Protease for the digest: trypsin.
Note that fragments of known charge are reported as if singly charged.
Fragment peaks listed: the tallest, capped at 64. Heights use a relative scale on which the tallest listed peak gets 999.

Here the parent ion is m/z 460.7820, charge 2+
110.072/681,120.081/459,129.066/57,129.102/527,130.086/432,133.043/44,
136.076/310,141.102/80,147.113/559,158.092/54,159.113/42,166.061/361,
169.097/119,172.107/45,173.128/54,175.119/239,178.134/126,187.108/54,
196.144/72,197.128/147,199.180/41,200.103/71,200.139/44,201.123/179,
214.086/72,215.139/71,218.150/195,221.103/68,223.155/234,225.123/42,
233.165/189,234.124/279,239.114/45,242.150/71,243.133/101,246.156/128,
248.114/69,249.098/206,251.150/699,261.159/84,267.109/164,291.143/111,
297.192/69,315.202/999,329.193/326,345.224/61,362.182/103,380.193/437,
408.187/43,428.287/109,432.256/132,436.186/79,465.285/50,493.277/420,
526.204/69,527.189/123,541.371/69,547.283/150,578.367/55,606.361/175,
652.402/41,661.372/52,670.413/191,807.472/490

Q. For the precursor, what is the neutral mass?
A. The calculation (m/z − 1.00728) × 2 returns 919.549 Da.

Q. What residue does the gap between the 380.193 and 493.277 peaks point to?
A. The gap equals 113.084 and corresponds to leucine or isoleucine (L/I), which has a residue mass of 113.084.

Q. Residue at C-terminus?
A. K, lysine.

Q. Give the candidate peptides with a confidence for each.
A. LHELLPAK, very high

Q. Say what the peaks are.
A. 147.113 [y1] | 218.150 [y2] | 315.202 [y3] | 428.287 [y4] | 541.371 [y5] | 670.413 [y6] | 807.472 [y7] | 251.150 [b2] | 380.193 [b3] | 493.277 [b4] | 606.361 [b5] | 129.102 [y1-H2O] | 130.086 [y1-NH3] | 200.139 [y2-H2O] | 201.123 [y2-NH3] | 297.192 [y3-H2O] | 652.402 [y6-H2O] | 362.182 [b3-H2O] | 223.155 [a2] | 465.285 [a4] | 578.367 [a5] | 141.102 [int(PA-CO)] | 169.097 [int(PA)] | 215.139 [int(EL-CO)] | 225.123 [int(EL-H2O)] | 239.114 [int(HE-CO)] | 243.133 [int(EL)] | 249.098 [int(HE-H2O)] | 267.109 [int(HE)] | 110.072 [immonium H]